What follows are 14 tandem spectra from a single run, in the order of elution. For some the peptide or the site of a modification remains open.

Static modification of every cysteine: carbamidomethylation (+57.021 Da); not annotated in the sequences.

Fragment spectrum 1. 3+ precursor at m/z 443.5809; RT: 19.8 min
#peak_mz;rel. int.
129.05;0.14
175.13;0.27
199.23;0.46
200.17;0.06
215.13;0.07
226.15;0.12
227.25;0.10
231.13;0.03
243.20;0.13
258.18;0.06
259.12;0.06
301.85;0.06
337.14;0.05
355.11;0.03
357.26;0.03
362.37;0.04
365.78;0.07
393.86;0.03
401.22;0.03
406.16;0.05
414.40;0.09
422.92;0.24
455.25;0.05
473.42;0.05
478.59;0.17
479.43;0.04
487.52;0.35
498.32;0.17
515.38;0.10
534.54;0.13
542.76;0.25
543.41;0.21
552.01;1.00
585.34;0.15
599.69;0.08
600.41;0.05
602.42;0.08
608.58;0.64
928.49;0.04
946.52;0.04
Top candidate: LLEENKSPSRR
Confidence: 99%
Alternatives: none
Monoisotopic mass: 1327.7208 Da
Error: +0.0 ppm
Bonds covered: 8 of 10
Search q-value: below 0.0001
Protein: Isocitrate dehydrogenase [NADP] (MSMEG_1654, A0QSZ3)
Ion assignments: 175.13 -> y1; 199.23 -> a2; 243.20 -> b4^2; 258.18 -> y4^2; 301.85 -> y5^2; 365.78 -> y6^2; 401.22 -> y3-17; 422.92 -> y7^2; 487.52 -> y8^2; 498.32 -> y4-17; 515.38 -> y4; 542.76 -> y9-18^2; 552.01 -> y9^2; 585.34 -> y5-17; 602.42 -> y5; 608.58 -> y10^2

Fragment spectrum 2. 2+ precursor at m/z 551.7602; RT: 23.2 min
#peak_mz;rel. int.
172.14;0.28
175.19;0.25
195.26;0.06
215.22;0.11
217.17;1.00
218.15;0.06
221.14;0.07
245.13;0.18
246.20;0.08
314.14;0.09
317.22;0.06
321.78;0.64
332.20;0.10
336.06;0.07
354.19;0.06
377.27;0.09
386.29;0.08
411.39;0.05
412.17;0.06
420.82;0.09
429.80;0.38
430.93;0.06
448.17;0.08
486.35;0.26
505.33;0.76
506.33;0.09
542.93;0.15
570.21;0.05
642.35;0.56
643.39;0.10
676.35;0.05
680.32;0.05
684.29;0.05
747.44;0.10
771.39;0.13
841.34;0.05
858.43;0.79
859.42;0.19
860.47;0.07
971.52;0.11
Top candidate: MLSEHGMAAR
Confidence: 99%
Alternatives: none
Monoisotopic mass: 1101.5059 Da
Error: -0.1 ppm
Bonds covered: 9 of 9
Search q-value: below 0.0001
Protein: Coproheme decarboxylase (chdC, A0QW25)
Ion assignments: 175.19 -> y1; 217.17 -> a2; 245.13 -> b2; 246.20 -> y2; 314.14 -> b3-18; 317.22 -> y3; 321.78 -> y6^2; 332.20 -> b3; 377.27 -> y7-18^2; 386.29 -> y7^2; 429.80 -> y8^2; 448.17 -> y4; 486.35 -> y9^2; 505.33 -> y5; 506.33 -> y5 iso1; 542.93 -> precursor-18^2; 570.21 -> a5; 642.35 -> y6; 643.39 -> y6 iso1; 771.39 -> y7; 841.34 -> y8-17; 858.43 -> y8; 859.42 -> y8 iso1; 971.52 -> y9

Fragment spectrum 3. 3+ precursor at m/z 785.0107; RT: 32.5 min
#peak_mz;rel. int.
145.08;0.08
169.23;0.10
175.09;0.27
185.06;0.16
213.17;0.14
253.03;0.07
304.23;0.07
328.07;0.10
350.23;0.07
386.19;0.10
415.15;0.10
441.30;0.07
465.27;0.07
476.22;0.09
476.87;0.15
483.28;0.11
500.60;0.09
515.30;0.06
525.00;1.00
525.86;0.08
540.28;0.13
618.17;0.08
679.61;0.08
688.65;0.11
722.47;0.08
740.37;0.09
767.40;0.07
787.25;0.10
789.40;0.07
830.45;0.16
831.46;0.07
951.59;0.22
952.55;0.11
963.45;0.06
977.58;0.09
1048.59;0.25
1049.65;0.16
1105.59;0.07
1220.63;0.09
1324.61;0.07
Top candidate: SGSGDSDDAVSPDDPPNTVVHER
Confidence: 90%
Alternatives: none
Monoisotopic mass: 2352.0102 Da
Error: +0.0 ppm
Bonds covered: 9 of 22
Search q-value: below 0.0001
Protein: Ribonuclease E (rne, A0R152)
Ion assignments: 145.08 -> b2; 175.09 -> y1; 304.23 -> y2; 386.19 -> b5-18; 441.30 -> y3; 476.22 -> y8^2; 525.00 -> y9^2; 540.28 -> y4; 688.65 -> y12^2; 722.47 -> y6-18; 740.37 -> y6; 951.59 -> y8; 952.55 -> y8 iso1; 1048.59 -> y9; 1049.65 -> y9 iso1

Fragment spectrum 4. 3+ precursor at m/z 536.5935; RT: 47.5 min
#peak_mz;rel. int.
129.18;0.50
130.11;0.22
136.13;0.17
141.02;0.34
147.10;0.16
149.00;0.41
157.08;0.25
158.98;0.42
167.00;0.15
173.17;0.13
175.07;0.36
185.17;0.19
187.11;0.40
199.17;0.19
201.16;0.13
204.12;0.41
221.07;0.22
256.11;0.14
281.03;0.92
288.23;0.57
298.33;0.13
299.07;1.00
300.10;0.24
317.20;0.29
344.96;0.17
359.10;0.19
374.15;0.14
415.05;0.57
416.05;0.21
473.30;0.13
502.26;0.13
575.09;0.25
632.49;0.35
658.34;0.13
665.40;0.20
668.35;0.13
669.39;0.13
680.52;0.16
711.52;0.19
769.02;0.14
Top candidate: ADSADGREGVDAFLGK
Confidence: 90%
Alternatives: none
Monoisotopic mass: 1606.7587 Da
Error: -0.0 ppm
Bonds covered: 7 of 15
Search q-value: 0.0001
Protein: Enoyl-CoA hydratase/isomerase (MSMEG_4299, A0R088)
Ion assignments: 129.18 -> y1-18; 147.10 -> y1; 158.98 -> a2; 187.11 -> b2; 204.12 -> y2; 256.11 -> b3-18; 299.07 -> y3-18; 317.20 -> y3; 344.96 -> b4; 575.09 -> y11^2; 632.49 -> y12^2; 711.52 -> y14^2; 769.02 -> y15^2

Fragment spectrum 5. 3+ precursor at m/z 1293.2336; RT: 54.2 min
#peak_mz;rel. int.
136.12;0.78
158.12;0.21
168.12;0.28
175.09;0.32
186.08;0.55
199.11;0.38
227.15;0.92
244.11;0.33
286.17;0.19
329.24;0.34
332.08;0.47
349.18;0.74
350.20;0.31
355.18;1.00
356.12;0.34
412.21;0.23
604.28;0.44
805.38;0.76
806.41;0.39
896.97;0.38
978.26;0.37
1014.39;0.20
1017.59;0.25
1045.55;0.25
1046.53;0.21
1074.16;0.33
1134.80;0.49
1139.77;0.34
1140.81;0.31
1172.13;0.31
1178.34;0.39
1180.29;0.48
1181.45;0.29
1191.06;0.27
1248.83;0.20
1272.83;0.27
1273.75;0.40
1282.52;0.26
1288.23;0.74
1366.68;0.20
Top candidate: QGYPEQGGYPEQGGYGGQAYGRPDYGQPDYGQQPGR
Confidence: 60%
Alternatives: anything else (40%)
Ion assignments: 136.12 -> imm. Y; 158.12 -> a2 or y1-17; 168.12 -> b2-18; 175.09 -> y1; 186.08 -> b2; 329.24 -> y3; 332.08 -> b3-17; 349.18 -> b3; 805.38 -> y7; 806.41 -> y7 iso1; 1017.59 -> y9; 1272.83 -> y24^2

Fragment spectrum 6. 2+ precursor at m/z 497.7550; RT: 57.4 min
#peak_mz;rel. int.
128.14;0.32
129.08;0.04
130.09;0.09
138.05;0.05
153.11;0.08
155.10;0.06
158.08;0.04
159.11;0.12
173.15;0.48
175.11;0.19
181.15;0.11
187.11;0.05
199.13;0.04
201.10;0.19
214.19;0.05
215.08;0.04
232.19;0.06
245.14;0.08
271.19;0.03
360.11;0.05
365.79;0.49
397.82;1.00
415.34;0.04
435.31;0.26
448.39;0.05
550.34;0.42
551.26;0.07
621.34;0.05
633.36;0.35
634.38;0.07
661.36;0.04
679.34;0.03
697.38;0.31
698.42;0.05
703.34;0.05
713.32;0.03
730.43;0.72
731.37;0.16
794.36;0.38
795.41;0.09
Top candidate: VTPM(+15.99)DFLR
Confidence: 99%
Alternatives: none
Monoisotopic mass: 993.4954 Da
Error: +0.1 ppm
Bonds covered: 6 of 7
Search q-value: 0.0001
Protein: Putative ligase MSMEG_5435/MSMEI_5285 (MSMEG_5435, A0R3D6)
Ion assignments: 158.08 -> y1-17; 173.15 -> a2; 175.11 -> y1; 201.10 -> b2; 271.19 -> y2-17; 397.82 -> y6^2; 435.31 -> y3; 448.39 -> y7^2; 550.34 -> y4; 551.26 -> y4 iso1; 697.38 -> y5; 698.42 -> y5 iso1; 794.36 -> y6; 795.41 -> y6 iso1

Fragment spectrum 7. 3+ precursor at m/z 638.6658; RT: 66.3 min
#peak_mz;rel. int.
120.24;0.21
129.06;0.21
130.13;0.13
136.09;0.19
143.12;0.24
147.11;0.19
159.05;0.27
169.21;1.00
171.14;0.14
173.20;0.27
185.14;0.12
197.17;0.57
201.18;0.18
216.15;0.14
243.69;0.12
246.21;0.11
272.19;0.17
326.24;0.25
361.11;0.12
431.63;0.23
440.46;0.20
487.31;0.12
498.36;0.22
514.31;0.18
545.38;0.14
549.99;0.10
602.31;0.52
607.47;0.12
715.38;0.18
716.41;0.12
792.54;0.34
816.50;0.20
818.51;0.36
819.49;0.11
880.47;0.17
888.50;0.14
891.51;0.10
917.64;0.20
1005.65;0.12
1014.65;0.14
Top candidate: GREGGGPPTAFATIGALADR
Confidence: 90%
Alternatives: none
Monoisotopic mass: 1912.9755 Da
Error: +0.0 ppm
Bonds covered: 6 of 19
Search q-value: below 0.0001
Protein: Aminotransferase class IV (dat, I7GEU9)
Ion assignments: 120.24 -> imm. F; 197.17 -> b2-17; 272.19 -> y2-18; 326.24 -> b3-17; 361.11 -> y3; 514.31 -> b6 or b11^2; 545.38 -> y5; 549.99 -> b12^2; 602.31 -> y6; 715.38 -> y7; 816.50 -> y8; 880.47 -> b10

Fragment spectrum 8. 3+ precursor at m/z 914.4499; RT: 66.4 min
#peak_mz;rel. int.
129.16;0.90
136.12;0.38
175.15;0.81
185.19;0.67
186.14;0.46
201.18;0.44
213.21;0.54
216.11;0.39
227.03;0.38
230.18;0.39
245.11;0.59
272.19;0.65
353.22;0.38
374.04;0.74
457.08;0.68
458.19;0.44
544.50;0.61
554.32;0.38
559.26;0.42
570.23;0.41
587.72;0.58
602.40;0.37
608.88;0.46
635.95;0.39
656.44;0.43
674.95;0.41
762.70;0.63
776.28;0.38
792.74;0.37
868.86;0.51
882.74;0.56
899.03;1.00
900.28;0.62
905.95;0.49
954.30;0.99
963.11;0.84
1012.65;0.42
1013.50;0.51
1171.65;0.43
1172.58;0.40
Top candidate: EDETMLVQSGKPVGVFQTHEWAPR
Confidence: 90%
Alternatives: none
Monoisotopic mass: 2740.3279 Da
Error: -0.0 ppm
Bonds covered: 5 of 23
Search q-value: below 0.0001
Protein: Urocanate hydratase (hutU, A0QRN3)
Ion assignments: 175.15 -> y1; 245.11 -> b2; 272.19 -> y2; 762.70 -> y13^2; 1171.65 -> y9

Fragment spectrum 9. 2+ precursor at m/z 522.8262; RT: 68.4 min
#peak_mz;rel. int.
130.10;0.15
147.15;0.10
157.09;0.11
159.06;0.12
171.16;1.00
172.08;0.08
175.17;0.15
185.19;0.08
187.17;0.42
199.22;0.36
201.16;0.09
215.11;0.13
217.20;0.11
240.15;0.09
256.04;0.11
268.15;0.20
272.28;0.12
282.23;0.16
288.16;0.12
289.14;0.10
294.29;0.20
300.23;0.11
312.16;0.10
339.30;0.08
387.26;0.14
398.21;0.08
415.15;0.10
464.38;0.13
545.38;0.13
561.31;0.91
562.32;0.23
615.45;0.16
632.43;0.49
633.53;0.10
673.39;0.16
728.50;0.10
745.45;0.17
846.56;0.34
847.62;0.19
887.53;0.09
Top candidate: VVTIAPGLFK
Confidence: 99%
Alternatives: none
Monoisotopic mass: 1043.6379 Da
Error: -0.1 ppm
Bonds covered: 7 of 9
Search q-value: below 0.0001
Protein: Short-chain dehydrogenase/reductase SDR (MSMEI_5049, I7FRR6)
Ion assignments: 130.10 -> y1-17; 147.15 -> y1; 171.16 -> a2; 199.22 -> b2; 272.28 -> a3; 282.23 -> b3-18; 294.29 -> y2; 300.23 -> b3; 464.38 -> y4; 561.31 -> y5; 562.32 -> y5 iso1; 615.45 -> y6-17; 632.43 -> y6; 633.53 -> y6 iso1; 728.50 -> y7-17; 745.45 -> y7; 846.56 -> y8; 847.62 -> y8 iso1

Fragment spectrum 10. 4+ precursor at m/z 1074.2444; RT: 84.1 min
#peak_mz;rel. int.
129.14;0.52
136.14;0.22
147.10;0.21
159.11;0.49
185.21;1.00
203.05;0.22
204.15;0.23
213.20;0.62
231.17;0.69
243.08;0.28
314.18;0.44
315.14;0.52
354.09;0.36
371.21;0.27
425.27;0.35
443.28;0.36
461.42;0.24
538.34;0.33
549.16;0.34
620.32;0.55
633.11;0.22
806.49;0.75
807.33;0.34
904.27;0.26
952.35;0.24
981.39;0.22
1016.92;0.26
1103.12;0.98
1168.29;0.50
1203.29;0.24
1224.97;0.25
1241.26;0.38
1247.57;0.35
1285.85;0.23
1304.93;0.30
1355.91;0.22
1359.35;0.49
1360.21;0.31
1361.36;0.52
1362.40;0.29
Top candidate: LVTEIEGAWKPDQYSNQMGPESHYETTGPEIWADTEGK
Confidence: 90%
Alternatives: none
Monoisotopic mass: 4292.9484 Da
Error: +0.0 ppm
Bonds covered: 9 of 37
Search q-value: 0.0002
Protein: Cystathionine beta-synthase (MSMEG_5270, A0R2X8)
Ion assignments: 129.14 -> y1-18; 136.14 -> imm. Y; 147.10 -> y1; 159.11 -> imm. W; 185.21 -> a2; 204.15 -> y2; 213.20 -> b2; 314.18 -> b3; 315.14 -> y3-18; 425.27 -> b4-18; 443.28 -> b4; 538.34 -> b5-18; 549.16 -> y5; 620.32 -> y6; 806.49 -> y7; 807.33 -> y7 iso1; 1168.29 -> y21^2; 1361.36 -> y36^3

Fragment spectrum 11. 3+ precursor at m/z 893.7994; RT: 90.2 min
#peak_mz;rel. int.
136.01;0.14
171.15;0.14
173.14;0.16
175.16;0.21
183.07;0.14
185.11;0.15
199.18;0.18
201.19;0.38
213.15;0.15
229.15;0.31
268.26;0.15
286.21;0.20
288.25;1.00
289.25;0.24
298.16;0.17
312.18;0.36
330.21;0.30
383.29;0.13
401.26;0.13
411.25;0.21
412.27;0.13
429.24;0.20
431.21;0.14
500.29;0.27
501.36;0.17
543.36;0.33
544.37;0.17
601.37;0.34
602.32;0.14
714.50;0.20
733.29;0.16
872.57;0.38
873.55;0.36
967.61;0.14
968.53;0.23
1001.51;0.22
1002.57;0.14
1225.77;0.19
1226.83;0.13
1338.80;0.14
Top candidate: LDTVVLSTQHADGIDLEGTLTPDIR
Confidence: 90%
Alternatives: none
Monoisotopic mass: 2678.3763 Da
Error: +0.0 ppm
Bonds covered: 10 of 24
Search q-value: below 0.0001
Protein: S-adenosylmethionine synthase (metK, A0QWT3)
Ion assignments: 175.16 -> y1; 201.19 -> a2; 229.15 -> b2; 288.25 -> y2; 312.18 -> b3-18; 330.21 -> b3; 401.26 -> a4; 411.25 -> b4-18; 429.24 -> b4; 500.29 -> y4; 601.37 -> y5; 602.32 -> y5 iso1; 714.50 -> y6; 872.57 -> y8; 967.61 -> y18-18^2; 1001.51 -> y9; 1002.57 -> y9 iso1

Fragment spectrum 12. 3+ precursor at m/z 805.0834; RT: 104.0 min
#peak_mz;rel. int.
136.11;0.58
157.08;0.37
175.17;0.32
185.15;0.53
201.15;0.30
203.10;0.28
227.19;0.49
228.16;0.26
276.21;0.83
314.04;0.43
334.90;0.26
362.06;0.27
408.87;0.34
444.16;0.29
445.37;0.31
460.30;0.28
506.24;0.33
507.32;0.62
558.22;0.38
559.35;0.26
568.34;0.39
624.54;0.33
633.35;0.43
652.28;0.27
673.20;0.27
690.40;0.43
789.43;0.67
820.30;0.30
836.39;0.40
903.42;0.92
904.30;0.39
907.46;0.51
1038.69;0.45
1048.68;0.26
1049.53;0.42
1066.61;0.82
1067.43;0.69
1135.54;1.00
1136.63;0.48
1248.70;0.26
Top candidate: DTVQAHLAALDLVYNGVIEDTR
Confidence: 99%
Alternatives: none
Monoisotopic mass: 2412.2285 Da
Error: -0.1 ppm
Bonds covered: 13 of 21
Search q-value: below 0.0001
Protein: DNA protection during starvation protein (dps, A0R692)
Ion assignments: 136.11 -> imm. Y; 157.08 -> y1-18; 175.17 -> y1; 276.21 -> y2; 444.16 -> b4; 568.34 -> b11^2; 633.35 -> y5; 652.28 -> b6; 789.43 -> y7; 836.39 -> b8; 903.42 -> y8; 904.30 -> y8 iso1; 907.46 -> b9; 1049.53 -> y19^2; 1066.61 -> y9; 1067.43 -> y9 iso1; 1135.54 -> b11; 1136.63 -> b11 iso1; 1248.70 -> b12

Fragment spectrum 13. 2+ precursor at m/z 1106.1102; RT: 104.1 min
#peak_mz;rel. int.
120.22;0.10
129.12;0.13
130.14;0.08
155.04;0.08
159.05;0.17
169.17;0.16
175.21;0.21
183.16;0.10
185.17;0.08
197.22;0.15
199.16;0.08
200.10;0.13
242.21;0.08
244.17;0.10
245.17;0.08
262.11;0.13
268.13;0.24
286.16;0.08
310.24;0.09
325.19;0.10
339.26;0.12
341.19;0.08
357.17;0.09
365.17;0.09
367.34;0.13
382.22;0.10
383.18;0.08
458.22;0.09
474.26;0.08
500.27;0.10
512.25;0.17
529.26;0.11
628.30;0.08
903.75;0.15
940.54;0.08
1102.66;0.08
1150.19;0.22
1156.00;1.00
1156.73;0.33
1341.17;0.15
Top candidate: FNPVAVPVLGDVGVTASALTQR
Confidence: 90%
Alternatives: none
Monoisotopic mass: 2210.2059 Da
Error: -0.0 ppm
Bonds covered: 6 of 21
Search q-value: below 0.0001
Protein: Thiamine pyrophosphate enzyme-like TPP binding protein (MSMEI_5442, I7FSS5)
Ion assignments: 175.21 -> y1; 244.17 -> b2-18; 262.11 -> b2; 286.16 -> y2-17; 341.19 -> b3-18; 458.22 -> b4; 500.27 -> y4-17; 512.25 -> b5-17; 529.26 -> b5; 628.30 -> b6; 1102.66 -> y11

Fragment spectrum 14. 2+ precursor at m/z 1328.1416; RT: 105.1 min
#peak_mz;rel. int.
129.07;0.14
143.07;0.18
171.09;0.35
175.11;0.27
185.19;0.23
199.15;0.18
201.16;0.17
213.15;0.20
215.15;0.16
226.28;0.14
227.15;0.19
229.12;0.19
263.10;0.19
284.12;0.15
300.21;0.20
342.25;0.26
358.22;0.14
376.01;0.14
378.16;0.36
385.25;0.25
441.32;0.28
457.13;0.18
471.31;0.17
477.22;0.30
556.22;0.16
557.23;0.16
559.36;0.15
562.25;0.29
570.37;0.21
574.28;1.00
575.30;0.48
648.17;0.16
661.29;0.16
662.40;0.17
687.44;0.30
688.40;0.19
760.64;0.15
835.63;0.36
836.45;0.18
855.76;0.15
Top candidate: AVVDFDLPEPGSYATGMAFLPQSSR
Confidence: 90%
Alternatives: none
Monoisotopic mass: 2654.2687 Da
Error: -0.0 ppm
Bonds covered: 7 of 24
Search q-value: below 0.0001
Ion assignments: 143.07 -> a2; 171.09 -> b2; 175.11 -> y1; 385.25 -> b4; 477.22 -> y4; 557.23 -> y5-17; 574.28 -> y5; 575.30 -> y5 iso1; 687.44 -> y6; 835.63 -> y16^2

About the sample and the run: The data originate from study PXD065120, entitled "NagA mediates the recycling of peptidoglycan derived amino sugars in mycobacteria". Source species: Mycolicibacterium smegmatis. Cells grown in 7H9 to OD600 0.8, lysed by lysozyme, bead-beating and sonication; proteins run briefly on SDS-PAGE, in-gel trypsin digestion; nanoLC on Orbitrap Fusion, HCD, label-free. The sample was digested using trypsin. The data come from Orbitrap Fusion. Low-resolution MS/MS; allow 0.5 m/z on fragment masses.